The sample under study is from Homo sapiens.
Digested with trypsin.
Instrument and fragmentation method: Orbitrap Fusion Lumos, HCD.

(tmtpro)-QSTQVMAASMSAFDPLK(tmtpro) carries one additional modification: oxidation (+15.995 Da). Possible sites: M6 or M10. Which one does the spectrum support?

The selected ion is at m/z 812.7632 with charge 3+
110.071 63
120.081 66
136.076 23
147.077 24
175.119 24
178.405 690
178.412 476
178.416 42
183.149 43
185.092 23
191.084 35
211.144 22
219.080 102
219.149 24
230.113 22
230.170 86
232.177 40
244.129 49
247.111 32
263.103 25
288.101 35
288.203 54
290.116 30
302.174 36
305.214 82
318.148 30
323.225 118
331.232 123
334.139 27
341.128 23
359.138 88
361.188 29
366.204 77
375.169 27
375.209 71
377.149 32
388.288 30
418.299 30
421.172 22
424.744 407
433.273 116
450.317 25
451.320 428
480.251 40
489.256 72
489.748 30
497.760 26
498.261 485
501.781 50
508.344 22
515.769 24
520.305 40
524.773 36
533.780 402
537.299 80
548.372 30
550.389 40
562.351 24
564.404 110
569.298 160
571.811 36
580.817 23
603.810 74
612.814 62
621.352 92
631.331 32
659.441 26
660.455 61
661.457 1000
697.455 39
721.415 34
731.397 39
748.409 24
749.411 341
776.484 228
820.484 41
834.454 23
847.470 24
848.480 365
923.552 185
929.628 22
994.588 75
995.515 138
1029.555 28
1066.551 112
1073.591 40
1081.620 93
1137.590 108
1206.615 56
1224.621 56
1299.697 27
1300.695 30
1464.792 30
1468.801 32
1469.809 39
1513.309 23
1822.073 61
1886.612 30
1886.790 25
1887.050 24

Result: site M6, (tmtpro)-QSTQVM(ox)AASMSAFDPLK(tmtpro). M6 accounts for b6 at 995.515, b7 at 1066.551 and b8 at 1137.590, which M10 cannot do.

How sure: 0.99
Fragment matches:
* 451.320 = y1
* 564.404 = y2
* 661.457 = y3
* 331.232 = y3^2
* 776.484 = y4
* 923.552 = y5
* 994.588 = y6
* 1081.620 = y7
* 1299.697 = y9
* 433.273 = b1
* 520.305 = b2
* 621.352 = b3
* 749.411 = b4
* 848.480 = b5
* 995.515 = b6
* 1066.551 = b7
* 1137.590 = b8
* 1224.621 = b9
* 731.397 = b4-H2O
* 1073.591 = b8-CH4SO
* 1206.615 = b9-H2O
* 721.415 = a4
* 820.484 = a5
* 183.149 = int(PL-CO)
* 191.084 = int(M(ox)A-CO)
* 211.144 = int(PL)
* 219.080 = int(M(ox)A)
* 230.113 = int(TQ)
* 247.111 = int(VM(ox))
* 263.103 = int(FD)
* 290.116 = int(M(ox)AA)
* 318.148 = int(VM(ox)A)
* 334.139 = int(AFD)
* 375.169 = int(QVM(ox))
* 377.149 = int(M(ox)AAS)
* 421.172 = int(SAFD)
* 120.081 = immonium F
* 305.214 = cleaved tag
* 1300.695 = y9 M+1